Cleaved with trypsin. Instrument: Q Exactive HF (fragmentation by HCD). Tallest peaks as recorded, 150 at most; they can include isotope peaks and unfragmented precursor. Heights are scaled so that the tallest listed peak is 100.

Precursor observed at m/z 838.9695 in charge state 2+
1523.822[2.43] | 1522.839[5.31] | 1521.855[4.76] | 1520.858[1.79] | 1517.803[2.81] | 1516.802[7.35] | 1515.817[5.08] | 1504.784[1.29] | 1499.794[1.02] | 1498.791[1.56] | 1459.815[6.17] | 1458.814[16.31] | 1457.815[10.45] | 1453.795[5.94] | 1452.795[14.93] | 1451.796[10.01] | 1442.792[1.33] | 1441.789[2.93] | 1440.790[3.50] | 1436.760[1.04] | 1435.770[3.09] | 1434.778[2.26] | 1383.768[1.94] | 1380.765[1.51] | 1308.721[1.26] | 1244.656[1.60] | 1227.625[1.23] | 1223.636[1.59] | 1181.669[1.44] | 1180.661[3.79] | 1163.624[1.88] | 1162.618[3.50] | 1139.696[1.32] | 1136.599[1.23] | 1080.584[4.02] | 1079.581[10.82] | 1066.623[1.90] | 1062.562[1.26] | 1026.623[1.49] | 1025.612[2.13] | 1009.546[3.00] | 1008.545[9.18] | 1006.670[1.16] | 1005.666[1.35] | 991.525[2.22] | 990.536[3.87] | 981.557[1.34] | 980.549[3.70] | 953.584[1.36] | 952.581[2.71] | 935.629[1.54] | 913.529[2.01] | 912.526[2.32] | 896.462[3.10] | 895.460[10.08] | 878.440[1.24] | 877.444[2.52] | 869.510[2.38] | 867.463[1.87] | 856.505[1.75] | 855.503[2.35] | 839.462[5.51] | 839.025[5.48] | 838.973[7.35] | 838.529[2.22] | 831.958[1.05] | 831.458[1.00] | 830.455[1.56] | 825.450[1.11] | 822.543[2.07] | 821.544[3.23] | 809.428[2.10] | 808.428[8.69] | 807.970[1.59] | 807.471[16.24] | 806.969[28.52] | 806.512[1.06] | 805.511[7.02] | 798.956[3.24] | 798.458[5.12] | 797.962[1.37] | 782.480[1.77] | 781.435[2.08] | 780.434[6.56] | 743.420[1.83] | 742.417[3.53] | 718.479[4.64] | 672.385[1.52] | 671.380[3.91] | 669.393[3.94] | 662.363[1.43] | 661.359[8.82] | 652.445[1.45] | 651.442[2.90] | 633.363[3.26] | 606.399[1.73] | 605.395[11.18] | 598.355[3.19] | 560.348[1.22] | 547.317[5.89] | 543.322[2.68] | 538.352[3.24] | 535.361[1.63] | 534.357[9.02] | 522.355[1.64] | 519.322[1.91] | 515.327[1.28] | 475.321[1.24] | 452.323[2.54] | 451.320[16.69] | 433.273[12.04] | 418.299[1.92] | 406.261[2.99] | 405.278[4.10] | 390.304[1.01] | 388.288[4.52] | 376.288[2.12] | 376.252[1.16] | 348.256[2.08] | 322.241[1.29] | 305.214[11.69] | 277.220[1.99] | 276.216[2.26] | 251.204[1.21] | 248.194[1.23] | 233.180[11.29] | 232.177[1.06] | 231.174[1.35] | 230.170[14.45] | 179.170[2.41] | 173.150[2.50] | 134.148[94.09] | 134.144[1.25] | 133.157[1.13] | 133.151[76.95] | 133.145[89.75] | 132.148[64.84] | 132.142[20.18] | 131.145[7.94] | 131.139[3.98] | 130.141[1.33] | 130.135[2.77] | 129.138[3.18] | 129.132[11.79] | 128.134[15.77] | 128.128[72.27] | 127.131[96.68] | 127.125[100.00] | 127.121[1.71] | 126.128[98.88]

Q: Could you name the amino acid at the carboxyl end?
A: Lysine, symbol K.

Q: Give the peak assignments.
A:
126.13  reporter ion
127.12  reporter ion
127.13  reporter ion
127.13  reporter ion
128.13  reporter ion
128.13  reporter ion
129.13  reporter ion
129.14  reporter ion
130.14  reporter ion
130.14  reporter ion
131.14  reporter ion
131.15  reporter ion
132.14  reporter ion
132.15  reporter ion
133.15  reporter ion
133.15  reporter ion
133.16  reporter ion
134.14  reporter ion
134.15  reporter ion
305.21  cleaved tag
405.28  a1
433.27  b1
451.32  y1
452.32  y1 M+1
519.32  a2
534.36  y2-CH4SO
535.36  y2-CH4SO M+1
547.32  b2
598.36  y2
605.40  y3-CH4SO
606.40  y3-CH4SO M+1
633.36  a3
661.36  b3
662.36  b3 M+1
669.39  y3
718.48  y4-CH4SO
780.43  a4
781.44  a4 M+1
782.48  y4
805.51  y5-CH4SO
806.51  y5-CH4SO M+1
806.97  precursor-CH4SO++
807.47  precursor-CH4SO++ M+1
807.97  precursor-CH4SO++ M+2
808.43  b4
809.43  b4 M+1
830.46  precursor-NH3++
838.97  precursor++
867.46  a5
869.51  y5
877.44  b5-H2O
878.44  b5-H2O M+1
895.46  b5
896.46  b5 M+1
952.58  y6-CH4SO
953.58  y6-CH4SO M+1
980.55  a6
981.56  a6 M+1
990.54  b6-H2O
991.53  b6-NH3
1008.55  b6
1009.55  b6 M+1
1062.56  b7-NH3
1066.62  y7-CH4SO
1079.58  b7
1080.58  b7 M+1
1162.62  b8-CH4SO
1163.62  b8-CH4SO M+1
1180.66  y8-CH4SO
1181.67  y8-CH4SO M+1
1244.66  y8

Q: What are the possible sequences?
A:
- (tmtpro)-QNNFSLAM(ox)K(tmtpro) [secure]
Likely interfering peptide: (tmtpro)-THQALGILSK(tmtpro) [z=2] - y2 538.35, b2 543.32, b3 671.38, b4 742.42, y5 821.54, b5 855.50, b6 912.53, y7 1005.67, b7 1025.61